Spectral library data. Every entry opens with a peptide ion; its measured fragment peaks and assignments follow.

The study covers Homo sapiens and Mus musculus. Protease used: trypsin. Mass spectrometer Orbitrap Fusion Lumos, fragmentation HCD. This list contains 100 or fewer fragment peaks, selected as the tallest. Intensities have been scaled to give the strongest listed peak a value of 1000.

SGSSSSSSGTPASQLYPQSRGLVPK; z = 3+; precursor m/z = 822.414
145.061 / 126 b2 | 147.077 / 40 int(SS-CO) | 147.113 / 67 y1 | 157.061 / 84 int(SS-H2O) |
175.072 / 52 int(SS) | 178.277 / 234 | 186.087 / 31 | 214.082 / 142 b3-H2O |
226.083 / 55 | 226.155 / 121 y2-H2O | 232.093 / 173 b3 | 244.093 / 110 |
244.166 / 1000 y2 | 246.109 / 33 int(SGT) | 256.093 / 58 | 256.129 / 41 int(GTP) |
273.119 / 44 | 274.104 / 51 | 283.104 / 106 | 301.115 / 223 b4-H2O |
313.115 / 33 | 319.125 / 77 b4 | 325.114 / 48 | 331.125 / 47 |
335.099 / 89 | 342.140 / 31 | 343.125 / 60 | 343.235 / 63 y3 |
352.126 / 70 | 353.110 / 75 | 360.152 / 36 | 370.136 / 154 |
384.189 / 83 int(PASQ) | 388.147 / 114 b5-H2O | 402.164 / 28 | 406.157 / 72 b5 |
412.146 / 31 | 422.131 / 56 | 430.157 / 38 | 439.158 / 94 |
440.142 / 40 | 442.788 / 42 | 457.168 / 121 | 462.588 / 29 |
475.179 / 52 b6-H2O | 491.296 / 85 y9 2+ | 497.272 / 78 int(PASQL) | 526.190 / 54 |
544.201 / 65 | 553.292 / 50 | 562.209 / 32 b7-H2O | 613.221 / 28 |
631.234 / 51 | 639.361 / 28 int(PQSRGL) | 649.847 / 62 | 660.335 / 67 int(PASQLY) |
669.310 / 155 | 699.380 / 42 | 736.915 / 73 y13 2+ | 738.427 / 169 |
756.471 / 35 y7 | 789.302 / 39 | 800.388 / 31 | 807.308 / 45 b10-H2O |
812.945 / 29 | 853.488 / 33 | 871.485 / 91 y16 2+ | 890.989 / 30 y17-H2O 2+ |
899.995 / 223 y17 2+ | 934.502 / 51 y18-H2O 2+ | 935.427 / 36 | 943.509 / 216 y18 2+ |
978.018 / 37 y19-H2O 2+ | 981.584 / 719 y9 | 987.026 / 248 y19 2+ | 1013.027 / 31 |
1014.574 / 38 | 1021.533 / 43 y20-H2O 2+ | 1030.542 / 300 y20 2+ | 1065.057 / 45 y21-H2O 2+ |
1074.057 / 156 y21 2+ | 1074.559 / 238 y21 2+ isotope | 1100.061 / 33 | 1117.578 / 57 y22 2+ |
1118.076 / 92 y22 2+ isotope | 1144.646 / 254 y10 | 1257.732 / 116 y11 | 1298.685 / 38 |
1369.767 / 60 | 1385.784 / 55 y12 | 1397.750 / 218 | 1472.817 / 77 y13 |
1555.818 / 90 | 1640.911 / 122 y15 | 1642.873 / 110 | 1643.852 / 60 |
1729.875 / 65 | 1816.917 / 51 | 1817.918 / 76 | 1904.956 / 37
Reliability: 0.99

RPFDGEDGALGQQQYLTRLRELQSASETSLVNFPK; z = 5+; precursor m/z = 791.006
147.113 / 83 y1 | 173.129 / 84 int(SL-CO) | 178.277 / 228 | 189.087 / 86 int(TS) |
201.124 / 60 int(SL) | 217.082 / 90 int(SE) | 244.166 / 392 y2 | 391.235 / 160 y3 |
409.179 / 80 b7 2+ | 419.193 / 104 | 437.689 / 198 b8 2+ | 473.207 / 273 b9 2+ |
505.278 / 345 y4 | 516.257 / 125 b4 | 529.749 / 110 b10 2+ | 532.277 / 122 |
573.279 / 91 b5 | 604.346 / 884 y5 | 633.433 / 60 | 670.838 / 74 |
671.090 / 109 | 671.340 / 93 | 702.321 / 97 b6 | 717.430 / 527 y6 |
720.164 / 86 | 720.367 / 359 | 720.567 / 316 | 720.766 / 261 |
748.462 / 83 | 770.049 / 62 | 782.394 / 72 | 784.204 / 121 |
784.405 / 102 | 787.410 / 57 precursor-H2O 5+ | 787.804 / 113 | 788.006 / 87 |
798.403 / 56 | 804.461 / 592 y7 | 804.897 / 70 | 805.396 / 92 |
805.648 / 66 | 817.350 / 124 b7 | 838.448 / 58 | 851.447 / 61 |
867.704 / 70 | 874.369 / 431 b8 | 878.468 / 58 | 886.975 / 88 |
888.449 / 85 | 891.457 / 84 b23 3+ | 894.114 / 514 | 903.480 / 83 y16 2+ |
905.508 / 421 y8 | 914.465 / 89 | 917.411 / 60 a9 | 920.467 / 128 b24 3+ |
927.393 / 109 b9-H2O | 929.143 / 58 | 930.484 / 67 | 930.988 / 104 |
934.815 / 78 | 943.503 / 73 | 944.146 / 388 b25 3+ | 945.405 / 1000 b9 |
946.168 / 117 y24 3+ | 959.172 / 132 | 965.176 / 463 y25 3+ | 967.153 / 96 |
967.487 / 306 | 973.156 / 259 b26 3+ | 978.520 / 59 | 986.006 / 82 |
986.506 / 135 | 991.533 / 59 | 995.013 / 113 | 996.869 / 72 |
1002.870 / 129 y26 3+ | 1003.204 / 349 y26 3+ isotope | 1006.833 / 105 | 1010.166 / 63 |
1016.170 / 594 b27 3+ | 1034.547 / 122 y9 | 1035.531 / 77 | 1043.849 / 94 |
1044.182 / 226 | 1044.423 / 64 | 1049.855 / 107 b28 3+ | 1051.548 / 63 |
1058.491 / 117 b10 | 1072.859 / 204 | 1073.194 / 518 | 1078.864 / 170 b29 3+ |
1079.197 / 371 b29 3+ isotope | 1104.561 / 57 y10-NH3 | 1111.220 / 72 | 1115.515 / 58 b11 |
1116.562 / 76 b30 3+ | 1120.588 / 72 | 1121.581 / 164 y10 | 1320.700 / 83
Reliability: 0.99

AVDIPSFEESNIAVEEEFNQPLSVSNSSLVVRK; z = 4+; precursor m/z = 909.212
143.118 / 282 a2 | 147.113 / 71 y1 | 159.092 / 47 | 171.113 / 199 b2 |
178.276 / 294 | 185.092 / 55 int(PS) | 187.144 / 49 | 201.123 / 210 int(LS) |
215.139 / 60 | 229.118 / 79 int(DI) | 231.097 / 54 int(EE-CO) | 241.082 / 67 int(EE-H2O) |
243.109 / 61 int(NQ) | 259.092 / 117 int(EE) | 286.140 / 1000 b3 | 300.156 / 63 int(AVE) |
303.214 / 75 y2 | 371.229 / 347 a4 | 373.151 / 58 | 383.193 / 173 |
390.177 / 65 int(FNQ) | 398.239 / 54 int(NIAV) | 399.224 / 252 b4 | 401.203 / 111 |
402.283 / 69 y3 | 461.203 / 120 int(PSFE) | 469.194 / 54 | 486.292 / 48 |
496.277 / 101 b5 | 501.351 / 61 y4 | 575.819 / 126 | 590.245 / 159 int(PSFEE) |
687.333 / 64 | 693.409 / 375 y13 2+ | 748.431 / 51 y14-H2O 2+ | 748.927 / 113 y14-NH3 2+ |
757.439 / 60 y14 2+ | 757.938 / 63 y14 2+ isotope | 773.309 / 79 | 777.302 / 50 |
788.497 / 50 y7 | 791.320 / 120 | 806.437 / 49 | 814.457 / 92 y15 2+ |
814.960 / 171 y15 2+ isotope | 842.841 / 60 | 887.992 / 183 y16 2+ | 888.492 / 251 y16 2+ isotope |
893.485 / 56 | 893.991 / 135 | 895.456 / 65 | 902.542 / 73 y8 |
904.403 / 243 | 938.087 / 53 | 944.006 / 71 y17-NH3 2+ | 947.415 / 52 |
952.514 / 179 y17 2+ | 958.415 / 85 | 975.438 / 181 | 989.571 / 384 y9 |
1008.041 / 51 y18-H2O 2+ | 1008.534 / 75 y18-H2O 2+ isotope | 1017.033 / 200 y18 2+ | 1057.481 / 49 b10-H2O |
1063.542 / 101 | 1072.544 / 50 y19-H2O 2+ | 1073.049 / 91 y19-NH3 2+ | 1074.508 / 142 |
1079.539 / 136 | 1081.554 / 267 y19 2+ | 1082.055 / 431 y19 2+ isotope | 1088.636 / 108 y10 |
1097.590 / 53 | 1106.102 / 250 | 1106.604 / 676 | 1122.581 / 50 y20-NH3 2+ |
1131.091 / 169 y20 2+ | 1131.589 / 326 y20 2+ isotope | 1158.094 / 56 y21-NH3 2+ | 1163.648 / 51 |
1166.604 / 161 y21 2+ | 1167.108 / 257 y21 2+ isotope | 1171.522 / 84 b11-H2O | 1175.671 / 265 y11 |
1189.532 / 164 b11 | 1191.654 / 49 | 1193.599 / 49 | 1203.550 / 93 |
1288.751 / 48 y12 | 1289.750 / 49 y12 isotope | 1302.617 / 79 b12 | 1305.668 / 124 |
1324.186 / 78 | 1373.652 / 92 b13 | 1385.805 / 701 y13 | 1475.770 / 65 |
1514.860 / 61 | 1627.898 / 67 y15 | 1785.961 / 53 | 1786.977 / 83
Reliability: 0.99

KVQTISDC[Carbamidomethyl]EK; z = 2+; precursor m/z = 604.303
147.113 / 221 y1 | 156.642 / 14 | 157.871 / 15 | 160.854 / 15 |
170.139 / 15 | 178.271 / 27 | 178.280 / 205 | 183.149 / 148 |
185.128 / 19 | 195.112 / 68 | 200.176 / 23 a2 | 203.102 / 18 |
210.160 / 57 b2-H2O | 211.144 / 54 b2-NH3 | 212.139 / 57 | 218.150 / 48 |
228.134 / 39 int(VQ) | 228.170 / 215 b2 | 230.114 / 32 int(QT) | 240.134 / 157 |
245.077 / 57 | 258.145 / 143 y2-H2O | 260.197 / 68 | 262.140 / 24 |
274.104 / 23 | 275.897 / 18 | 276.155 / 184 y2 | 290.081 / 28 int(C[Carbamidomethyl]E) |
306.514 / 18 | 311.208 / 51 | 314.170 / 34 | 318.347 / 21 |
321.192 / 32 | 329.182 / 275 int(VQT) | 338.219 / 77 b3-H2O | 339.203 / 39 b3-NH3 |
344.145 / 113 | 345.148 / 125 | 347.193 / 135 | 356.229 / 120 b3 |
360.269 / 32 | 369.177 / 35 | 387.188 / 60 | 393.058 / 487 |
401.130 / 27 | 402.182 / 40 | 436.186 / 377 y3 | 439.267 / 24 b4-H2O |
457.278 / 48 b4 | 458.228 / 90 | 460.277 / 88 | 481.716 / 99 y8-H2O 2+ |
488.307 / 19 | 489.311 / 44 | 491.200 / 24 | 501.249 / 27 |
508.243 / 37 | 524.358 / 22 | 525.341 / 21 | 527.248 / 23 |
535.761 / 31 | 536.252 / 50 | 540.255 / 20 y9 2+ | 542.363 / 23 a5 |
543.315 / 23 | 544.764 / 128 | 545.252 / 32 | 551.213 / 130 y4 |
551.772 / 32 | 552.350 / 53 b5-H2O | 558.797 / 30 | 561.324 / 575 |
570.361 / 135 b5 | 586.319 / 43 | 586.783 / 28 | 587.257 / 28 |
587.304 / 254 | 595.297 / 133 precursor-H2O 2+ | 595.790 / 280 precursor-NH3 2+ | 638.245 / 512 y5 |
649.700 / 20 | 751.328 / 261 y6 | 754.409 / 36 b7-H2O | 772.419 / 181 b7 |
789.446 / 27 | 834.375 / 22 | 852.376 / 691 y7 | 911.263 / 20 |
932.449 / 71 b8 | 945.395 / 24 | 962.424 / 182 y8-H2O | 963.407 / 539 y8-NH3 |
969.209 / 21 | 980.434 / 1000 y8 | 1033.495 / 20 a9 | 1043.484 / 41 b9-H2O |
1044.468 / 34 b9-NH3 | 1061.491 / 202 b9 | 1079.502 / 844 y9 | 1089.486 / 69
Reliability: 0.99

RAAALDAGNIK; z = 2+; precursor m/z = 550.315
147.112 / 272 y1 | 147.975 / 15 | 147.984 / 26 | 147.992 / 39 |
148.002 / 49 | 148.011 / 24 | 148.020 / 15 | 157.108 / 27 |
160.042 / 16 | 172.071 / 25 int(GN) | 176.019 / 28 | 178.053 / 45 |
178.279 / 75 | 200.139 / 17 | 210.026 / 16 | 212.041 / 60 |
215.139 / 22 | 240.134 / 21 | 242.186 / 23 y2-H2O | 243.109 / 45 int(AGN) |
260.197 / 145 y2 | 284.172 / 16 | 306.671 / 14 | 327.177 / 21 |
328.198 / 24 | 335.188 / 85 b7 2+ | 356.192 / 20 int(AGNI) | 357.213 / 25 y3-NH3 |
358.137 / 15 int(DAGN) | 363.698 / 55 b8 2+ | 363.878 / 28 | 370.219 / 37 b4 |
374.239 / 32 y3 | 383.725 / 16 | 397.235 / 19 | 398.208 / 24 |
406.566 / 14 | 420.720 / 34 b9 2+ | 429.576 / 15 | 431.262 / 40 y4 |
455.309 / 19 a5 | 456.270 / 16 | 456.778 / 52 | 471.262 / 30 |
477.261 / 30 b10 2+ | 483.304 / 77 b5 | 485.260 / 100 | 485.525 / 23 |
491.741 / 15 | 494.308 / 39 | 495.992 / 37 | 496.242 / 44 |
496.493 / 42 | 496.791 / 43 | 500.330 / 16 | 502.298 / 460 y5 |
515.296 / 19 | 520.791 / 24 | 526.346 / 20 | 527.804 / 28 |
532.797 / 20 | 533.260 / 19 | 537.314 / 37 | 541.263 / 30 |
541.310 / 78 precursor-H2O 2+ | 541.801 / 299 precursor-NH3 2+ | 545.786 / 22 | 553.830 / 34 |
558.818 / 15 | 581.304 / 38 b6-NH3 | 598.331 / 754 b6 | 609.347 / 87 |
617.325 / 22 y6 | 626.331 / 23 | 638.866 / 21 | 643.857 / 21 |
652.861 / 32 | 669.368 / 128 b7 | 697.368 / 29 | 698.392 / 18 a8 |
708.381 / 20 b8-H2O | 716.892 / 32 | 726.389 / 304 b8 | 743.415 / 38 |
795.412 / 22 | 812.437 / 73 a9 | 823.407 / 47 b9-NH3 | 840.432 / 1000 b9 |
857.401 / 35 | 867.475 / 16 | 872.483 / 35 y9 | 925.521 / 308 a10 |
936.492 / 23 b10-NH3 | 943.519 / 61 y10 | 953.404 / 16 | 953.515 / 378 b10 |
969.510 / 31 | 970.542 / 23 | 971.524 / 38 | 1040.573 / 38
Reliability: 0.99

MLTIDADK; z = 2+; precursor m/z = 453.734
141.066 / 12 | 141.102 / 19 | 143.118 / 49 | 147.113 / 135 y1 |
155.082 / 14 | 159.076 / 19 int(DA-CO) | 159.092 / 12 | 169.097 / 18 |
169.134 / 29 | 172.115 / 203 | 178.273 / 41 | 178.283 / 46 |
187.071 / 18 int(DA) | 187.144 / 108 int(LT-CO) | 197.129 / 26 int(LT-H2O) | 199.181 / 14 |
205.100 / 12 | 211.144 / 14 | 215.139 / 81 int(LT) | 217.137 / 914 a2 |
226.119 / 43 | 244.129 / 15 y2-H2O | 244.166 / 29 | 245.132 / 160 b2 |
246.182 / 18 | 248.160 / 19 | 260.197 / 17 | 262.140 / 101 y2 |
286.119 / 18 | 302.098 / 14 int(DAD) | 306.181 / 12 | 314.114 / 16 |
321.177 / 14 | 328.169 / 24 b3-H2O | 330.166 / 62 int(TID) | 333.177 / 166 y3 |
341.218 / 28 | 342.198 / 22 | 346.180 / 32 b3 | 357.213 / 12 |
365.708 / 12 | 373.961 / 14 | 379.208 / 23 y7-H2O 2+ | 383.193 / 15 |
401.203 / 22 int(TIDA) | 408.224 / 11 | 414.574 / 12 | 415.182 / 17 int(IDAD) |
416.756 / 56 | 420.727 / 12 | 429.731 / 17 | 429.907 / 19 |
430.193 / 13 y4-H2O | 436.221 / 11 | 444.282 / 45 | 444.729 / 32 precursor-H2O 2+ |
448.204 / 254 y4 | 456.209 / 18 | 456.256 / 20 | 456.507 / 17 |
457.273 / 19 | 458.253 / 11 | 467.008 / 47 | 467.259 / 16 |
471.750 / 25 | 477.280 / 11 | 491.274 / 14 | 500.954 / 11 |
512.626 / 22 | 512.961 / 22 | 514.295 / 18 | 515.256 / 14 |
516.229 / 50 | 521.292 / 16 | 521.958 / 16 | 533.624 / 16 |
561.288 / 169 y5 | 572.770 / 17 | 573.272 / 34 | 575.323 / 13 |
588.330 / 15 | 589.310 / 30 | 590.346 / 15 | 595.829 / 31 |
601.315 / 17 | 618.310 / 15 | 620.359 / 22 | 622.676 / 24 |
644.323 / 30 y6-H2O | 660.346 / 68 | 662.335 / 1000 y6 | 672.319 / 45 |
673.387 / 23 | 727.400 / 16 | 731.412 / 23 | 757.408 / 105 y7-H2O |
759.416 / 48 | 775.418 / 337 y7 | 785.404 / 17 | 832.499 / 14
Reliability: 0.99